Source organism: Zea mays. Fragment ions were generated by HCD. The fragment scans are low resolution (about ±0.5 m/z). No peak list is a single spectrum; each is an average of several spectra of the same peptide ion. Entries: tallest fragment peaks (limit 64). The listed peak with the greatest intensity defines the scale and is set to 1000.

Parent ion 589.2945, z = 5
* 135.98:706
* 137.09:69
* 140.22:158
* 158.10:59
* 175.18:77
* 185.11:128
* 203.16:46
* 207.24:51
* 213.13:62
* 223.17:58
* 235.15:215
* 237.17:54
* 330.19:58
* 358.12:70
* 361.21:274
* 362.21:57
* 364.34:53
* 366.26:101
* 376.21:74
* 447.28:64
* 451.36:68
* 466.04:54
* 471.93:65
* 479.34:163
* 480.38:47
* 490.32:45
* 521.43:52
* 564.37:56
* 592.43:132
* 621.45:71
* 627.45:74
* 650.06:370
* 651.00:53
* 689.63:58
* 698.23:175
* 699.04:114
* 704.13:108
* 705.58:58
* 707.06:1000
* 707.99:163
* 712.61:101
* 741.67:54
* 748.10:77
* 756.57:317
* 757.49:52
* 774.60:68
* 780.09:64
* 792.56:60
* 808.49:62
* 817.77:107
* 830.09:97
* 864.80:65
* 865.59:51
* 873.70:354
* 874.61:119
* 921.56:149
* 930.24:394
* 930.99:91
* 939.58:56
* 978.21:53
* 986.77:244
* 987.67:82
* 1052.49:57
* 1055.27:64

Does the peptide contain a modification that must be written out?
None.

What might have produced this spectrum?
ETYVLDLHILSFVNGAEREEHEWR - almost certain

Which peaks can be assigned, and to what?
m/z 135.98: Y immonium
m/z 158.10: y1-NH3
m/z 175.18: y1
m/z 203.16: a2
m/z 213.13: b2-H2O
m/z 361.21: y2
m/z 362.21: y2 M+1
m/z 366.26: a3
m/z 376.21: b3-H2O
m/z 490.32: y3
m/z 627.45: y4
m/z 650.06: y10^2+
m/z 707.06: y11^2+
m/z 756.57: y12^2+ or y5
m/z 817.77: y20^3+
m/z 830.09: y13^2+
m/z 873.70: y14^2+
m/z 930.24: y15^2+
m/z 986.77: y16^2+
m/z 1055.27: y17^2+

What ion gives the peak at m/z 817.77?
At m/z 817.77: y20^3+, corresponding to the last 20 residues (LDLHILSFVNGAEREEHEWR), charge 3+.

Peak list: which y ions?
y1, y2, y3, y4, y10, y11, y13, y14, y15, y16, y17 and y20.